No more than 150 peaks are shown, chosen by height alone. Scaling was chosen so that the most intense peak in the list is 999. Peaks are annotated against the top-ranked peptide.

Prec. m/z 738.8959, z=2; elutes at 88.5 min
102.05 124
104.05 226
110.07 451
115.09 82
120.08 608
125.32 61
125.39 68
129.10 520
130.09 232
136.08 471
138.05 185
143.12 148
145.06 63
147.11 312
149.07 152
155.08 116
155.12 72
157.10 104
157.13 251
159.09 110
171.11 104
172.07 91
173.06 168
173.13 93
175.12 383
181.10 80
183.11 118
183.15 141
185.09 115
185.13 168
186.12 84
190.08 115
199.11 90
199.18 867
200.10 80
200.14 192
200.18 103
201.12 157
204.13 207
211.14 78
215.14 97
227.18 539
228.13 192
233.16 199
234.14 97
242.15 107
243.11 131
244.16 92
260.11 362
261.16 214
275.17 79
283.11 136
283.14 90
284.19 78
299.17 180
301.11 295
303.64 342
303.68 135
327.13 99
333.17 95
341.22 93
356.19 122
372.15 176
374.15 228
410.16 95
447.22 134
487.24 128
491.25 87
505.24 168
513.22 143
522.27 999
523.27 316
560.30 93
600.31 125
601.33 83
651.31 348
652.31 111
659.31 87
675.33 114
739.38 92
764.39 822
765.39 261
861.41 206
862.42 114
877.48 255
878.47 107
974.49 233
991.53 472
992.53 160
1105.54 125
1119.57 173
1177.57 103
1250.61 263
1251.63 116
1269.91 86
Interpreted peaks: 102.05 imm E, 104.05 imm M, 136.08 imm Y, 175.12 y1+, 199.18 a2+, 200.18 a2+ isotope, 227.18 b2+, 341.22 int NIL, 356.19 int QNI, 374.15 int MQN, 487.24 int IMQN, 505.24 y4-NH3+, 522.27 y4+, 523.27 y4+ isotope, 600.31 b5+, 651.31 y5+, 652.31 y5+ isotope, 764.39 y6+, 765.39 y6+ isotope, 877.48 y7+, 974.49 y8-NH3+, 991.53 y8+, 992.53 y8+ isotope, 1119.57 y9+, 1250.61 y10+
First choice: LIMQNILEPSYR [0.99]
Mods: none; Molecular formula: C66H109N17O19S; Calculated monoisotopic mass: 1475.7806 Da; Precursor mass error: -2.3 ppm; Matched intensity: 43%; Bond coverage: 8 of 11; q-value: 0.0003; Measured neutral mass: 1475.777 Da; Residues the ladder does not order: P9-Y11
Looks chimeric with: DGQAMLWDLNEGK [z=2] - 147.11 y1+, 173.06 b2+, 204.13 y2+, 301.11 b3+, 333.17 y3+, 372.15 b4+, 447.22 y4+, 560.30 y5+, 675.33 y6+, 861.41 y7+, 1105.54 y9+

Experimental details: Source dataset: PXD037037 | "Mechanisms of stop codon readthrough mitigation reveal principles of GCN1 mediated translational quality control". Species in the dataset: Caenorhabditis elegans and Homo sapiens. The peptides result from digestion with trypsin. Fragmentation was carried out by HCD, with Q Exactive HF as the instrument.